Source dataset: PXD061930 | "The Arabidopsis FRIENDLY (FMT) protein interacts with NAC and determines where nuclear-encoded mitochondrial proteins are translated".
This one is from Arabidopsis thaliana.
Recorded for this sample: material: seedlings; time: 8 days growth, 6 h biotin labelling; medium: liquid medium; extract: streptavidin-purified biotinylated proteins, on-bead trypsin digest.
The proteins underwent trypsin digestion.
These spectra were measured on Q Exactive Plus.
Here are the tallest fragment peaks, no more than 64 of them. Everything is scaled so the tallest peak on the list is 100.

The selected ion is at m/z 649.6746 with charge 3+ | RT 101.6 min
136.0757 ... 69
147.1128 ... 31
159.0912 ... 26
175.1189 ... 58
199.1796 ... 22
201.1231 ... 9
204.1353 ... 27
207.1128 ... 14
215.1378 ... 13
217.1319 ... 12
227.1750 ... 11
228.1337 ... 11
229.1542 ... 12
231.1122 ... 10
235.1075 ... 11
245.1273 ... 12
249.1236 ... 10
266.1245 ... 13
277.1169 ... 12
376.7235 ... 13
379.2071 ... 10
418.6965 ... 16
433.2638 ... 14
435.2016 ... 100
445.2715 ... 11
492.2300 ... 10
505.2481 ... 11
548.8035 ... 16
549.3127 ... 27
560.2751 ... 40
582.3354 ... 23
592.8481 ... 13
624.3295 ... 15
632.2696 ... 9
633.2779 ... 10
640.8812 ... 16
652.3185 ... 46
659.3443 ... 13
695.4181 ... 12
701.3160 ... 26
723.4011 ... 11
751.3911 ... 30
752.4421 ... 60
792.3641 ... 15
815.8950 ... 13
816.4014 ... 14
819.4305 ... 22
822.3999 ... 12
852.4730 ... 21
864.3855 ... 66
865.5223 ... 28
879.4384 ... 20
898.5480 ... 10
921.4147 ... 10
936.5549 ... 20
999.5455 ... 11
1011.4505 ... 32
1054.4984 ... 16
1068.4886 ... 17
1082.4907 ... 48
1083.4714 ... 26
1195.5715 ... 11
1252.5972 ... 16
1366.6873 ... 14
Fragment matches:
ion	m/z
y1	147.1128
y2	204.1353
y4	445.2715
y5	582.3354
y6	695.4181
y7	752.4421
y7++	376.7235
y8	865.5223
y8++	433.2638
y9	936.5549
b6	701.3160
b7	864.3855
b8	1011.4505
b9	1082.4907
b10	1195.5715
b11	1252.5972
b14++	815.8950
y15-NH3++	879.4384
a9	1054.4984
internal LHQ	379.2071
Y immonium	136.0757
b14++ 13C	816.4014
Peptide: ATQRDEYFALGLHQIGK - 0.99
Modifications: none | Elemental formula: C87H135N25O26 | Monoisotopic mass: 1946.0010 Da | Precursor error: +0.5 ppm | Explained intensity: 42% | Cleavages seen: 11 of 16 | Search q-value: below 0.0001 | Residues the ladder does not order: A1-E6